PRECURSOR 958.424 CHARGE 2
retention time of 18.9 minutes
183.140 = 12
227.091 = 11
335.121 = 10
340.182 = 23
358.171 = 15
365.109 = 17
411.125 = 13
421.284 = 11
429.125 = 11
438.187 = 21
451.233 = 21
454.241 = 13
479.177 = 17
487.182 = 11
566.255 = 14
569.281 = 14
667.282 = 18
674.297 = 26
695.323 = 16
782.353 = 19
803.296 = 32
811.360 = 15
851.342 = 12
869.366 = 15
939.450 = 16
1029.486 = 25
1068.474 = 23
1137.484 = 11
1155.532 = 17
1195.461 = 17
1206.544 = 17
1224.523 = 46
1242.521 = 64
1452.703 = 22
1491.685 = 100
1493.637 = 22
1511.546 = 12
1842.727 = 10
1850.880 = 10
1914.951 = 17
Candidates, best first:
- FPEPPQDQESSPIENDS, probability 90%
PTMs: none | Molecular formula: C81H118N20O34 | Calculated monoisotopic mass: 1914.8119 Da | Protein: B-lymphocyte antigen CD20 (MS4A1, P11836) | Taxon: Homo sapiens | Observed mass: 1914.833 Da
Explained peaks: y3 335.12, y6 674.30, b7 811.36, b8 939.45, b9 1068.47, b10 1155.53, b11 1242.52, b13 1452.70, b10-18 1137.48, b11-18 1224.52, int. PPQDQ 566.26

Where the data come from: In terms of species, the sample is from Homo sapiens. There was no protease digestion in this experiment. Mass spectrometer used: TripleTOF 5600.